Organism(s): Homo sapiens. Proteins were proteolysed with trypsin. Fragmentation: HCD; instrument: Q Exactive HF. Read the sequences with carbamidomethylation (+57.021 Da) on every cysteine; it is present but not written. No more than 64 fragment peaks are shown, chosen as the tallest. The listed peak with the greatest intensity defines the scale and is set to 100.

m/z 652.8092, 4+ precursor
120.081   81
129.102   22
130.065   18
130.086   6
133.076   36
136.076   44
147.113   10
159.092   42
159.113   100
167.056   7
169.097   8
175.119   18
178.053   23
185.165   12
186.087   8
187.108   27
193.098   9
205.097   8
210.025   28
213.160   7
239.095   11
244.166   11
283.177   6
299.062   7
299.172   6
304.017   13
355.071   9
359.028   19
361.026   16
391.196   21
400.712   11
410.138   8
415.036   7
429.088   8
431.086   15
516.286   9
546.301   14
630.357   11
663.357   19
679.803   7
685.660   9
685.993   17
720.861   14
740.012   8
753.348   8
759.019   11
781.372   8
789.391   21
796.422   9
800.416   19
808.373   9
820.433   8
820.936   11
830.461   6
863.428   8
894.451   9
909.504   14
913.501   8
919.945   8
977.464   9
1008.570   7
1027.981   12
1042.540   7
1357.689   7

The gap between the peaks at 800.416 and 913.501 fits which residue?
The difference is 113.085, which corresponds to leucine or isoleucine (L/I), residue mass 113.084.

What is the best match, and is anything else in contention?
SVFGYTDNFHGGHFEIHFNQVR
Posterior probability: 99%

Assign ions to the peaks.
175.119 y1; 516.286 y4; 663.357 y5; 800.416 y6; 400.712 y6^2+; 913.501 y7; 1042.540 y8; 720.861 y12^2+; 789.391 y13^2+; 919.945 y15^2+; 977.464 y16^2+; 1027.981 y17^2+; 685.660 y17^3+; 740.012 y18^3+; 759.019 y19^3+; 187.108 b2; 391.196 b4; 169.097 b2-H2O; 159.113 a2; 205.097 internal FG; 120.081 imm. F; 136.076 imm. Y; 685.993 y17^3+ M+1